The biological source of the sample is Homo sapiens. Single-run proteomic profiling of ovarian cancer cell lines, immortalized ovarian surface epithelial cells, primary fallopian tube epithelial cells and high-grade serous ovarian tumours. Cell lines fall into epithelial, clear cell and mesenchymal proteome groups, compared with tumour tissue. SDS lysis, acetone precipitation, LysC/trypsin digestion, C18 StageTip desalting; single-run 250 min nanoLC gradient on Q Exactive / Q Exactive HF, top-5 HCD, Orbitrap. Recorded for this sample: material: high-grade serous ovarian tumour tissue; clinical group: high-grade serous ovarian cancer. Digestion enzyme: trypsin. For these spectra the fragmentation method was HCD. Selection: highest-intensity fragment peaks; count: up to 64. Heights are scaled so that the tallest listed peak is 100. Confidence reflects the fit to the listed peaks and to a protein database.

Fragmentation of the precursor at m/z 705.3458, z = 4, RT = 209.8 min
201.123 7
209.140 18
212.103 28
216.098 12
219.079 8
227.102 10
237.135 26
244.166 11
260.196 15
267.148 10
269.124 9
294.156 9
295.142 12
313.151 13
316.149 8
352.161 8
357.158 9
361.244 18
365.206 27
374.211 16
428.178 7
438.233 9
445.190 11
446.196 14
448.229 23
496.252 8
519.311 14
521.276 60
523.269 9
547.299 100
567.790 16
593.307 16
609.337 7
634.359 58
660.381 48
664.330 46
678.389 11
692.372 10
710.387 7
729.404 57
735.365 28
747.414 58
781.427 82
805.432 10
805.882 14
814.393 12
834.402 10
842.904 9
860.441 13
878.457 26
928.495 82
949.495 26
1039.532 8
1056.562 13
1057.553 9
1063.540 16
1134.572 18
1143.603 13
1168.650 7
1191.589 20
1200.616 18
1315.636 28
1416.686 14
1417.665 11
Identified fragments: y2 = 260.196, y3 = 361.244, y4 = 521.276, y5 = 634.359, y6 = 781.427, y7 = 928.495, y8 = 1056.562, y10 = 1200.616, y11 = 1315.636, y12 = 1416.686, y14 2+ = 814.393, y15 2+ = 842.904, b2 = 237.135, b3 = 294.156, b5 = 448.229, b6 = 547.299, b7 = 660.381, b8 = 747.414, b8 2+ = 374.211, b9 = 878.457, b10 = 949.495, b11 = 1063.540, b12 = 1134.572, b12 2+ = 567.790, b13 = 1191.589, y8-NH3 = 1039.532, y14-NH3 2+ = 805.882, b8-H2O = 729.404, b8-H2O 2+ = 365.206, b9-H2O = 860.441, b11-H2O 2+ = 523.269, a2 = 209.140, int(LS) = 201.123, int(PN) = 212.103, int(NT) = 216.098, int(SM) = 219.079, int(FF-CO) = 267.148, int(GPN) = 269.124, int(FF) = 295.142, int(PNT) = 313.151, int(PNTN[Deamidated]) = 428.178
Best candidate: HVGPGVLSMANAGPNTN[Deamidated]GSQFFIC[Carbamidomethyl]TIK, 98%
Chemical formula: C123H192N34O38S2; Monoisotopic mass: 2817.3578 Da; Precursor mass error: -1.3 ppm; Explained intensity: 79%; Backbone bonds with an ion: 21 of 26; Measured neutral mass: 2817.354 Da